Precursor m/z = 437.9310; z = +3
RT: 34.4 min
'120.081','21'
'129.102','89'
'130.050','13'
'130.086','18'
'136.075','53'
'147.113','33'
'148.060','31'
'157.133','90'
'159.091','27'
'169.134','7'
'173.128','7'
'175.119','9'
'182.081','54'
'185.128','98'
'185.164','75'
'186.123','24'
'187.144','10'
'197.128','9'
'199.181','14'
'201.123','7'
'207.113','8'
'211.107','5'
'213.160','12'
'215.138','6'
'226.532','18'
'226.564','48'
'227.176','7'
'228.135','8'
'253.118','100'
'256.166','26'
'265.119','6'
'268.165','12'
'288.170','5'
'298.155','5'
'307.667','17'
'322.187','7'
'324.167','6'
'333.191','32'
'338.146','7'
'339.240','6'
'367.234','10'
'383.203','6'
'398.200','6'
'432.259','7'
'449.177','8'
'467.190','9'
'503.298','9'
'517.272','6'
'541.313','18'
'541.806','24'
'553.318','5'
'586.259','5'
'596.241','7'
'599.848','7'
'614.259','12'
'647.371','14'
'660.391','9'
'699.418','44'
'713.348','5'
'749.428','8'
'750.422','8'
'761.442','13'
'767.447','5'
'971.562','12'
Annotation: 147.11: y1 | 333.19: y2 | 432.26: y3 | 503.30: y4 | 699.42: y6 | 971.56: y9 | 599.85: y11++ | 213.16: b2 | 129.10: y1-H2O | 130.09: y1-NH3 | 541.31: y10-H2O++ | 541.81: y10-NH3++ | 185.16: a2 | 268.17: internal-PVA | 367.23: internal-PVAV | 159.09: imm(W)
Possible sequences:
#1 IVQSGKPVAVWK [confident, 99%]
PTMs: none
Matched intensity: 33%
Protein match: Urocanate hydratase (hutU, A0ABX5QSJ1)
Organism: Fervidobacterium changbaicum
Termini: one end was not made by the enzyme
Residues whose order the peaks leave open: S4-K6, P7-V8

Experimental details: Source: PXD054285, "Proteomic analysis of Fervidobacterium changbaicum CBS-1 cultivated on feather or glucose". Source species: Fervidobacterium changbaicum. The protease used was trypsin. The experiment used Orbitrap Exploris 480 as its mass spectrometer.